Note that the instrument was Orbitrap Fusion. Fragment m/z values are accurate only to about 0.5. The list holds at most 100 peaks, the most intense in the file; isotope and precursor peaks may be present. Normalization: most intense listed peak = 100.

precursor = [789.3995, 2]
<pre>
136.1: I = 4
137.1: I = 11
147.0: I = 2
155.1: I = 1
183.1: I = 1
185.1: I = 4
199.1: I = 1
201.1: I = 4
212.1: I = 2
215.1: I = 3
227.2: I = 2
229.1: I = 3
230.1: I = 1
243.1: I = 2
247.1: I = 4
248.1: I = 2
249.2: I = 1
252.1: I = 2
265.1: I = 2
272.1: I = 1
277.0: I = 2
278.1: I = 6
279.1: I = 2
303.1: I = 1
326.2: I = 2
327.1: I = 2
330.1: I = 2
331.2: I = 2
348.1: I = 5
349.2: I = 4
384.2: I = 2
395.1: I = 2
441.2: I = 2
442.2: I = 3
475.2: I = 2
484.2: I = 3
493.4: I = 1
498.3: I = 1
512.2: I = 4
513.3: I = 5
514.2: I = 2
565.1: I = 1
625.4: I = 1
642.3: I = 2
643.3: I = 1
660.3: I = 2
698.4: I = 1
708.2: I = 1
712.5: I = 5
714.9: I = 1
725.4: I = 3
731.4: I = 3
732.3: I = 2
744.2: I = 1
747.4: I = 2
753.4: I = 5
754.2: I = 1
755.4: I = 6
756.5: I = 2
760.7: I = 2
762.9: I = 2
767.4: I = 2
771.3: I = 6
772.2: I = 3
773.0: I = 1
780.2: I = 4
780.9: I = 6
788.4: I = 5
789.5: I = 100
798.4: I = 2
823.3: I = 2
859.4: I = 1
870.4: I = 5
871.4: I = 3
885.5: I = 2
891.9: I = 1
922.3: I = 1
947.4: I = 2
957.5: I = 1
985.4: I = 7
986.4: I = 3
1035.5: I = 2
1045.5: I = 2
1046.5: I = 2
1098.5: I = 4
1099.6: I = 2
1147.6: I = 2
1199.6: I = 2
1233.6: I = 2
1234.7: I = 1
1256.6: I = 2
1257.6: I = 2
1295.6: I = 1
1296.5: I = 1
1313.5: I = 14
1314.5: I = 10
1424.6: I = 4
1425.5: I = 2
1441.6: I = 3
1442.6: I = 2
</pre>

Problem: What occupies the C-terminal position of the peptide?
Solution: That is arginine (R).

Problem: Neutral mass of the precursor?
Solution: 1576.784 Da, where the mass equals 2 times (m/z − 1.00728).

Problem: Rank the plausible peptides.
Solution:
#1 K[Label:13C(6)15N(2)]QGGTLDDLEEQAR[Label:13C(6)15N(4)] (99%)

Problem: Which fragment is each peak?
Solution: y12 = 1313.5; y12 13C = 1314.5; y8 = 985.4; y6 = 755.4; y7 = 870.4; y4 = 513.3; y13-H2O 2+ = 712.5; y1 = 185.1; y9 = 1098.5; b2-H2O = 247.1; y13-NH3 = 1424.6; y7 13C = 871.4; y13 = 1441.6; y8 13C = 986.4; y9 13C = 1099.6; y3 = 384.2; y11 = 1256.6; y5 = 642.3; b2 = 265.1; y6 13C = 756.5; y13 13C = 1442.6; y4 13C = 514.2; y10 = 1199.6; y11 13C = 1257.6; b8 = 823.3; y13-NH3 13C = 1425.5; y12-H2O = 1295.6; y8 2+ = 493.4; y12-H2O 13C = 1296.5

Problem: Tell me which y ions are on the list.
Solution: y1, y3, y4, y5, y6, y7, y8, y9, y10, y11, y12 and y13.

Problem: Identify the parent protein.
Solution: Inhibitor of nuclear factor kappa-B kinase subunit beta (IKBKB, O14920), residues 555 to 568.

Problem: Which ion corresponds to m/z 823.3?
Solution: The identity of the m/z 823.3 peak is b8: the first 8 residues (KQGGTLDD), charge 1+.

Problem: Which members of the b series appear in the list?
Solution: b2 and b8.